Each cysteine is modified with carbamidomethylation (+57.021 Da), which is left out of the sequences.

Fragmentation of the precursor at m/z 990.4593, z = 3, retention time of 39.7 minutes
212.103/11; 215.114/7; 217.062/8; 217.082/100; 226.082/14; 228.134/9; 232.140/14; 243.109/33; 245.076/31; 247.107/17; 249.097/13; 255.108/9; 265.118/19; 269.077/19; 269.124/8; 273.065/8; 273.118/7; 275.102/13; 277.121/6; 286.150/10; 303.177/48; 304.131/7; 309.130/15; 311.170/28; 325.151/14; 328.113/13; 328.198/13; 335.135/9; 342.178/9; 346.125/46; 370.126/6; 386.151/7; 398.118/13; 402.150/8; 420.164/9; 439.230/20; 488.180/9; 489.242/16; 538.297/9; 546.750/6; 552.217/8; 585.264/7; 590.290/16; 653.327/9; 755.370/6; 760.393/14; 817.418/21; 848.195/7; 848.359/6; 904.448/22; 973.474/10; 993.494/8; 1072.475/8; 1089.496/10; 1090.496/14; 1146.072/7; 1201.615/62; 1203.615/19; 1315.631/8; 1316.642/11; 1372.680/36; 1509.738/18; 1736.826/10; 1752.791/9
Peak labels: y2 = 232.140, y3 = 303.177, y5 = 489.242, y6 = 590.290, y8 = 760.393, y9 = 817.418, y10 = 904.448, y13 = 1201.615, y15 = 1372.680, y16 = 1509.738, y16^2 = 755.370, b2 = 217.082, b3 = 346.125, y2-NH3 = 215.114, y3-NH3 = 286.150, y11-H2O = 973.474, b3-H2O = 328.113, internal-NP = 212.103, internal-QV = 228.134, internal-NQ = 243.109, internal-DE = 245.076, internal-GNP = 269.124, internal-HGN = 309.130, internal-NPV = 311.170, internal-YGN = 335.135, internal-VNQ = 342.178, internal-PVNQ = 439.230, internal-PVNQV = 538.297, internal-PVNQVD = 653.327
Candidate peptides: {"TDEYGNPVNQVDQHGNPISSGGLTGEAGR": 0.90}
Elemental formula: C122H189N39O48
Monoisotopic mass: 2968.3547 Da
Bonds covered: 12 of 28
Observed mass: 2968.356 Da
Order taken from the database: T1-D2, Y4-Q13, G15-N16, P17-S19, G22-L23, G25-E26, G28-R29

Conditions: Protease for the digest: trypsin. Fragmentation = HCD.